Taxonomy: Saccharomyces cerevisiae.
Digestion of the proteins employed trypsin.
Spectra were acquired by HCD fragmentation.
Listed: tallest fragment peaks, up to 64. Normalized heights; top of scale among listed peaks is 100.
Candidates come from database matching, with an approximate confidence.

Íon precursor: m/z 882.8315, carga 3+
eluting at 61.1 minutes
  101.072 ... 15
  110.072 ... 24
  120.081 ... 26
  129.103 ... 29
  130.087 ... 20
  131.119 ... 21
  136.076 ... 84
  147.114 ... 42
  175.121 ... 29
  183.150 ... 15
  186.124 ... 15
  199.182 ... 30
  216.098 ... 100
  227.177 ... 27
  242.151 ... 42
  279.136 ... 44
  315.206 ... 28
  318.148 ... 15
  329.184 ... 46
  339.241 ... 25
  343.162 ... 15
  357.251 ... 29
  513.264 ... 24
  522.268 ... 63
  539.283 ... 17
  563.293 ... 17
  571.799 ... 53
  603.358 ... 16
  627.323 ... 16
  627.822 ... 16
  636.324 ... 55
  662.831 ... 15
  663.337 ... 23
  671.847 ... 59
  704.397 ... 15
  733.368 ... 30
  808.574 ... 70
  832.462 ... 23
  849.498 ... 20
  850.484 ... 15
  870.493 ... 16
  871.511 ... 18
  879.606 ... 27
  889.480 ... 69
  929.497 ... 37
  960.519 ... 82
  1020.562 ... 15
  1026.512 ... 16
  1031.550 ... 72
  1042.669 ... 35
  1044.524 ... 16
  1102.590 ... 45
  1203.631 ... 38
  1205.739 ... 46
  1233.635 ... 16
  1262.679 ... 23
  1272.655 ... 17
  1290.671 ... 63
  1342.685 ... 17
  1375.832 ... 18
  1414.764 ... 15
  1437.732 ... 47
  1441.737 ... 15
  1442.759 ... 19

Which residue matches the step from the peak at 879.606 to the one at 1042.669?
The step is 163.063; tyrosine (Y) has residue mass 163.063 and matches it.

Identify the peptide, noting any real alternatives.
QSTRPYPVNVEAVYYAPLKLPIK
Certainty: 99%

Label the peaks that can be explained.
101.072 → a1
129.103 → y1-H2O
130.087 → y1-NH3
136.076 → imm Y
147.114 → y1
216.098 → b2
339.241 → y3-H2O
343.162 → internal NVE
357.251 → y3
513.264 → b9-H2O++
522.268 → b9++
539.283 → internal PVNVE
563.293 → b10-NH3++
571.799 → b10++
603.358 → y10++
627.323 → b11-H2O++
627.822 → b11-NH3++
636.324 → b11++
662.831 → b12-H2O++
663.337 → b12-NH3++
671.847 → b12++
733.368 → b6
808.574 → y7
850.484 → y15-H2O++
879.606 → y8
929.497 → b8
1026.512 → b9-NH3
1042.669 → y9
1205.739 → y10
1342.685 → b12
1375.832 → y12
1441.737 → b13

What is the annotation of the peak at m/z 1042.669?
The ion at m/z 1042.669 is y9, corresponding to the last 9 residues (YAPLKLPIK), charge 1+.